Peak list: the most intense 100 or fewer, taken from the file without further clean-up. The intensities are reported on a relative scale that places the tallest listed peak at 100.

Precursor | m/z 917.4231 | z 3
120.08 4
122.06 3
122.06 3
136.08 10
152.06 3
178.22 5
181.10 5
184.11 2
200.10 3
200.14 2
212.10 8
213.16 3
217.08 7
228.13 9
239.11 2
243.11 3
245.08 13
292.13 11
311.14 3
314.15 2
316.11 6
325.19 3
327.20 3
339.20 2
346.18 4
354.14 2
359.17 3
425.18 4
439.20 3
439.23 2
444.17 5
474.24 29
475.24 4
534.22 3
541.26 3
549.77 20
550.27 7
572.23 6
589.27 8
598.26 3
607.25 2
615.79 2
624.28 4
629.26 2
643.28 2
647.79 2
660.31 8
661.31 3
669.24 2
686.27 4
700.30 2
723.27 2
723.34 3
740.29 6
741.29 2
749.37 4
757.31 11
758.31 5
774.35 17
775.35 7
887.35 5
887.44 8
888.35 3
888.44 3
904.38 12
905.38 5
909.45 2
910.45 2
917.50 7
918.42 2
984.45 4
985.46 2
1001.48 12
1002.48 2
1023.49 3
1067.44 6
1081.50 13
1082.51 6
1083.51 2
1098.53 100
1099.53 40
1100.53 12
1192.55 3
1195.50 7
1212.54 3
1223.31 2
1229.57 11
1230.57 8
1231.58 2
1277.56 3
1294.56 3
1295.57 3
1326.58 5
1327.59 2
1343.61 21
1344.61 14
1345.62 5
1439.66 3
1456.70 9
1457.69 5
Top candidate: DEAQQNAFYQVLNMPNLNADQRNG 99%
Modifications: none
Molecular formula: C115H176N36O41S
Precursor mass error: -1.4 ppm
Matched intensity: 87%
Bonds covered: 20 of 23
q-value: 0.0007
Species: Staphylococcus aureus
Precursor neutral mass: 2749.247 Da
Matched peaks: 346.18 y3 +RNG, 474.24 y4 +Q, 589.27 y5 +D, 660.31 y6 +A, 774.35 y7 +N, 887.44 y8 +L, 1001.48 y9 +N, 1098.53 y10 +P, 549.77 y10²⁺, 1229.57 y11 +M, 1343.61 y12 +N, 1456.70 y13 +L, 245.08 b2 +DE, 316.11 b3 +A, 444.17 b4 +Q, 572.23 b5 +Q, 686.27 b6 +N, 757.31 b7 +A, 904.38 b8 +F, 1067.44 b9 +Y, 1195.50 b10 +Q, 1294.56 b11 +V, 643.28 y6-NH3, 984.45 y9-NH3, 1081.50 y10-NH3, 541.26 y10-NH3²⁺, 1212.54 y11-NH3, 1326.58 y12-NH3, 669.24 b6-NH3, 740.29 b7-NH3, 887.35 b8-NH3, 217.08 a2, 184.11 int. PN-CO, 200.10 int. AQ, 200.14 int. QV-CO, 212.10 int. PN, 213.16 int. VL, 228.13 int. QV, 243.11 int. QN, 292.13 int. YQ, 311.14 int. FY, 314.15 int. QNA, 325.19 int. PNL, 327.20 int. VLN, 359.17 int. LNM, 439.20 int. FYQ, 439.23 int. PNLN, 120.08 immonium F, 136.08 immonium Y, 475.24 y4 isotope, 550.27 y10²⁺ isotope, 661.31 y6 isotope, 741.29 b7-NH3 isotope, 758.31 b7 isotope, 775.35 y7 isotope, 888.35 b8-NH3 isotope, 888.44 y8 isotope, 905.38 b8 isotope, 985.46 y9-NH3 isotope, 1002.48 y9 isotope, 1082.51 y10-NH3 isotope, 1083.51 y10-NH3 2nd isotope, 1099.53 y10 isotope, 1100.53 y10 2nd isotope, 1230.57 y11 isotope, 1231.58 y11 2nd isotope, 1295.57 b11 isotope, 1327.59 y12-NH3 isotope, 1344.61 y12 isotope, 1345.62 y12 2nd isotope, 1457.69 y13 isotope

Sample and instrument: Organism(s): Homo sapiens. Recorded for this sample: extract: HLA-I bound peptides (immunoprecipitation). The spectra come from peptides that were not subjected to protease digestion. Instrument: Orbitrap Fusion Lumos, HCD.